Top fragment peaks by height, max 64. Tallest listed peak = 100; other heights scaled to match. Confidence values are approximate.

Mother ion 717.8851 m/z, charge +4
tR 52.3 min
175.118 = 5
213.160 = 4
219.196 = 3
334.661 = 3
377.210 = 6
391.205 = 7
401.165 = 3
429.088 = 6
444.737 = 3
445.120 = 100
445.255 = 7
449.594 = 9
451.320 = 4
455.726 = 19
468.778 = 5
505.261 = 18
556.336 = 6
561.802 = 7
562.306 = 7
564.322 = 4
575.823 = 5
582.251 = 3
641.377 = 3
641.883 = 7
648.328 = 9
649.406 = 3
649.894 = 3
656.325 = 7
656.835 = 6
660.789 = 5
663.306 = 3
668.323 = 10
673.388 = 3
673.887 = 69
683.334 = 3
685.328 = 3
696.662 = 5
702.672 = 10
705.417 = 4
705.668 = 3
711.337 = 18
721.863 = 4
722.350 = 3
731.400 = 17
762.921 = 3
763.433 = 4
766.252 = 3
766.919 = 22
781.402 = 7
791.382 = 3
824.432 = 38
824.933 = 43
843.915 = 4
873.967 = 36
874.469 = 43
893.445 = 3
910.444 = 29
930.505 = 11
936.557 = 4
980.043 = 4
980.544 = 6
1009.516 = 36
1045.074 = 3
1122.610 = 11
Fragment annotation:
175.118 → y1
213.160 → int(VL)
401.165 → int(VDAD)
449.594 → y9^3+
468.778 → y5^2+
575.823 → y7^2+
668.323 → b3
673.887 → y9^2+
731.400 → y10^2+
766.919 → y11^2+
781.402 → b4
824.432 → y12^2+
824.933 → y12^2+ isotope
873.967 → y13^2+
874.469 → y13^2+ isotope
910.444 → b5
930.505 → y14^2+
936.557 → y5
980.043 → y15^2+
980.544 → y15^2+ isotope
1009.516 → b6
1122.610 → b7
Top candidate: [iTRAQ8plex]-SM[Oxidation]EIEVLVDADPVVDNSQK[iTRAQ8plex]R (0.99)
Mods: an iTRAQ 8-plex tag on the N-terminus, oxidation on M2 and an iTRAQ 8-plex tag on K19; Chemical formula: C108[13C]14H206N32[15N]2O42S; Backbone bonds with an ion: 12 of 19; Protein: Cytosolic acyl coenzyme A thioester hydrolase (Acot7, Q64559); Protein positions: 304-323; Observed mass: 2867.511 Da; Residues whose order the peaks leave open: S1-E3, P12-V13, V14-D15, N16-K19

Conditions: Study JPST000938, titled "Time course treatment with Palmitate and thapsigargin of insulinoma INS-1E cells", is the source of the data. The material is from Rattus rattus. Enzyme: trypsin. Data were collected with HCD fragmentation on LTQ Orbitrap Velos.